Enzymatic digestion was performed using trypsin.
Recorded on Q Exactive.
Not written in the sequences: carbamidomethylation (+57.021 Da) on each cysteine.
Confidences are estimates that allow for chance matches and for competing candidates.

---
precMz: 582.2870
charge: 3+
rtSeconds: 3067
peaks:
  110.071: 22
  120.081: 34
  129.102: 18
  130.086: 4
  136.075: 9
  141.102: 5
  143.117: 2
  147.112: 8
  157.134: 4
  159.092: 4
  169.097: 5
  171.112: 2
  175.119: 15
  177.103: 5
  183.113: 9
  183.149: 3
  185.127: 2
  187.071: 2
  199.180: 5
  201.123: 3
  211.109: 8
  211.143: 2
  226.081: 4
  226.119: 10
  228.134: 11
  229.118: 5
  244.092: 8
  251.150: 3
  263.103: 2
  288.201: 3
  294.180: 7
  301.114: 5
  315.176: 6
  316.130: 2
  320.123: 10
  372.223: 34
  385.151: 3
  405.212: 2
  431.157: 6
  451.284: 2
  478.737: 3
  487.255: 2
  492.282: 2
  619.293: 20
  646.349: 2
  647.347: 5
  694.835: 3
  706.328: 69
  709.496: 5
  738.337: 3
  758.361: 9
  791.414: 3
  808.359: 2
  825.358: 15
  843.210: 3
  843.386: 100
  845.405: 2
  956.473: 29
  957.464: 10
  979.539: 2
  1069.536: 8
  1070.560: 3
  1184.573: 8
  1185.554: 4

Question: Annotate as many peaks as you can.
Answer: [(843.386, "y7"), (706.328, "y6"), (120.081, "Imm-F"), (956.473, "y8"), (110.071, "Imm-H"), (619.293, "y5"), (175.119, "y1"), (825.358, "y7-18"), (228.134, "b2"), (320.123, "int GFD"), (1069.536, "y9"), (211.109, "b2-17"), (244.092, "int NE"), (1184.573, "y10"), (229.118, "int DL"), (301.114, "int NEG"), (226.081, "int NE-18"), (478.737, "y8^2"), (288.201, "y2"), (694.835, "y12^2"), (251.150, "int LH"), (201.123, "int DL-28"), (187.071, "int EG"), (263.103, "int FD")]

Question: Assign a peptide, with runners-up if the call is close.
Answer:
* INEGFDLLHSGNCLR, 0.99

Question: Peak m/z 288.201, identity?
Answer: m/z 288.201 represents y2, namely the last 2 residues (LR), charge 1+.

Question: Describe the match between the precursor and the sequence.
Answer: m/z (calc) = 582.2860; error = +1.7 ppm.